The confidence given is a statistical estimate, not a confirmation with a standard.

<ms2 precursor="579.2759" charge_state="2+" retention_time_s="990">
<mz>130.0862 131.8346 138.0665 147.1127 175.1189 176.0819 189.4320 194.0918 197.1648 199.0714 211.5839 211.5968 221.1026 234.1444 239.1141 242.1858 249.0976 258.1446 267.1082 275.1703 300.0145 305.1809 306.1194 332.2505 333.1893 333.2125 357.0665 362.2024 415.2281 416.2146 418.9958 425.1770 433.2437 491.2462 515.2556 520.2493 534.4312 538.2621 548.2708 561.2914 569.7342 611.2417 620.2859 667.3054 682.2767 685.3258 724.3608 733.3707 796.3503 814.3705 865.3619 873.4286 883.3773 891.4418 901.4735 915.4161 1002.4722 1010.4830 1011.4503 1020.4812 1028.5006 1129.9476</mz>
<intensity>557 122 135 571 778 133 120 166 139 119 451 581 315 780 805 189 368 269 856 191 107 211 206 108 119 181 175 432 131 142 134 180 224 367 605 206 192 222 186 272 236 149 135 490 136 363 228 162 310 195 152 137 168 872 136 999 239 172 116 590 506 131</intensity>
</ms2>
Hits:
  HEGTIEESQK 0.99
Molecular formula: C47H76N14O20
Theoretical neutral mass: 1156.5360 Da
Precursor mass error: +1.0 ppm
Intensity explained: 45%
Backbone bonds with an ion: 8 of 9
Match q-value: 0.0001
Protein: Zinc finger protein 280C (Znf280c, Q6P3Y5)
Location: 309-318
Protein's organism: Mus musculus
Residues whose order the peaks leave open: G3-T4
Peak annotations:
  147.1127 y(1)
  275.1703 y(2)
  362.2024 y(3)
  491.2462 y(4)
  620.2859 y(5)
  733.3707 y(6)
  891.4418 y(8)
  1020.4812 y(9)
  267.1082 b(2)
  425.1770 b(4)
  538.2621 b(5)
  667.3054 b(6)
  796.3503 b(7)
  883.3773 b(8)
  130.0862 y(1)-NH3
  258.1446 y(2)-NH3
  873.4286 y(8)-H2O
  1002.4722 y(9)-H2O
  249.0976 b(2)-H2O
  306.1194 b(3)-H2O
  520.2493 b(5)-H2O
  865.3619 b(8)-H2O
  239.1141 a(2)
Probable second peptide in the scan: KLTEHDQASK (2+), giving y(2) 234.1444, b(2) 242.1858, y(3) 305.1809, y(6) 685.3258, b(6) 724.3608, y(7) 814.3705, y(8) 915.4161, b(9) 1010.4830, y(9) 1028.5006

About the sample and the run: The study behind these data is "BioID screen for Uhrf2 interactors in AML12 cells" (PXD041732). Material from Mus musculus was analysed. Cells lysed in BioID buffer; biotinylated proteins captured on streptavidin Dynabeads, washed, on-bead trypsin digestion overnight; peptides in 3% acetonitrile/0.1% formic acid analysed by LC-MS/MS on a Q Exactive HF. Recorded for this sample: strain: AML12; material: hepatocyte cell line cells; genotype: doxycycline-inducible Uhrf2-BioID; treatment: doxycycline + MG-132; dose: doxycycline 10 ug/ml, MG-132 5 uM; medium: DMEM, 10% FBS, 1% penicillin/streptomycin, 50 uM biotin; extract: streptavidin pull-down of biotinylated proteins. The proteins underwent trypsin digestion. Source instrument: Q Exactive HF.